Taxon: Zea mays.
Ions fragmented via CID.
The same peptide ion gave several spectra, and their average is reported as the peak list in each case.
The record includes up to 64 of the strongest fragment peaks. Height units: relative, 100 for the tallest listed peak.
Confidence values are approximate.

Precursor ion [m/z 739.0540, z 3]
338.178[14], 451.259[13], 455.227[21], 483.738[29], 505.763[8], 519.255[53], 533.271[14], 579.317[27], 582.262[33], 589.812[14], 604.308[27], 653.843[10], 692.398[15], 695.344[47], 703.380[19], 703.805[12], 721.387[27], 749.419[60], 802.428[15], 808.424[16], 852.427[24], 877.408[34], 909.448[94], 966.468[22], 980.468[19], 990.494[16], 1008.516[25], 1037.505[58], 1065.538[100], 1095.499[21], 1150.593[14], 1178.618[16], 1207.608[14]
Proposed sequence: VIHNASVMNAIGVC(+57.02)GLQLYR
Certainty: near certain
Mods: carbamidomethylation on C14
Molecular formula: C96H159N29O27S2
Share of listed intensity explained: 76%
Backbone bonds with an ion: 12 of 19
Annotation:
338.178[14] <y2>, 451.259[13] <y3>, 455.227[21] <y7^2>, 483.738[29] <b9^2>, 505.763[8] <n/a>, 519.255[53] <b10^2>, 533.271[14] <y9^2>, 579.317[27] <y4>, 582.262[33] <n/a>, 589.812[14] <y10^2>, 604.308[27] <b12^2>, 653.843[10] <b13^2>, 692.398[15] <y5>, 695.344[47] <n/a>, 703.380[19] <b7-18>, 703.805[12] <n/a>, 721.387[27] <b7>, 749.419[60] <y6>, 802.428[15] <n/a>, 808.424[16] <n/a>, 852.427[24] <b8>, 877.408[34] <n/a>, 909.448[94] <y7>, 966.468[22] <b9>, 980.468[19] <n/a>, 990.494[16] <n/a>, 1008.516[25] <y8>, 1037.505[58] <b10>, 1065.538[100] <y9>, 1095.499[21] <n/a>, 1150.593[14] <b11>, 1178.618[16] <y10>, 1207.608[14] <b12>